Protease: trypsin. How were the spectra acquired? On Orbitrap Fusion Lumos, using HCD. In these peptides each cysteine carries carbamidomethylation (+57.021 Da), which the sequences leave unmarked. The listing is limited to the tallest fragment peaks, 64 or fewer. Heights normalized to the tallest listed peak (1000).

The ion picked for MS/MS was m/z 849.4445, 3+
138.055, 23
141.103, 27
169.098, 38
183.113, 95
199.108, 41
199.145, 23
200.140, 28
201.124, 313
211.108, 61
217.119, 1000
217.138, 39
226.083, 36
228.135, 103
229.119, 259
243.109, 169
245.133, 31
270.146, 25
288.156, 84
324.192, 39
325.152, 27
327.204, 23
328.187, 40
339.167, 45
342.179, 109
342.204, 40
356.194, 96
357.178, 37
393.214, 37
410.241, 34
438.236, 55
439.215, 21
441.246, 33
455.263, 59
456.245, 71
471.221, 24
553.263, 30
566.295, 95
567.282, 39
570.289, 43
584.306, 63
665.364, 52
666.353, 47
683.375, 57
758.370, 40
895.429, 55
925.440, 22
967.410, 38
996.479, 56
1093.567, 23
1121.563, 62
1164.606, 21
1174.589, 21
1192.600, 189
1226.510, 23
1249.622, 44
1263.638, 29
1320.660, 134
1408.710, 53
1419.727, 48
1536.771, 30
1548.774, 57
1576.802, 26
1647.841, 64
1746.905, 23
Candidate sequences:
* EVINQVVEVGAPVTHKGDESGLAPT | 0.90
PTMs: none | Error: +3.6 ppm | Share of listed intensity explained: 69% | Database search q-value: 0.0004 | Neutral mass: 2545.312 Da
Explained peaks: 141.103: int(AP-CO), 169.098: int(AP), 199.108: y2-H2O, 199.145: int(VV), 200.140: int(IN-CO), 201.124: a2, 211.108: b2-H2O, 217.119: y2, 228.135: int(IN), 229.119: b2, 243.109: int(NQ), 270.146: y3-H2O, 288.156: y3, 324.192: b3-H2O, 327.204: int(VIN), 328.187: int(VVE), 342.179: int(NQV), 342.204: b3, 356.194: int(INQ), 357.178: int(EVGA), 438.236: b4-H2O, 439.215: b4-NH3, 441.246: int(NQVV), 455.263: int(VINQ), 456.245: b4, 566.295: b5-H2O, 567.282: b5-NH3, 584.306: b5, 665.364: b6-H2O, 666.353: b6-NH3, 683.375: b6, 1408.710: y14, 1536.771: y16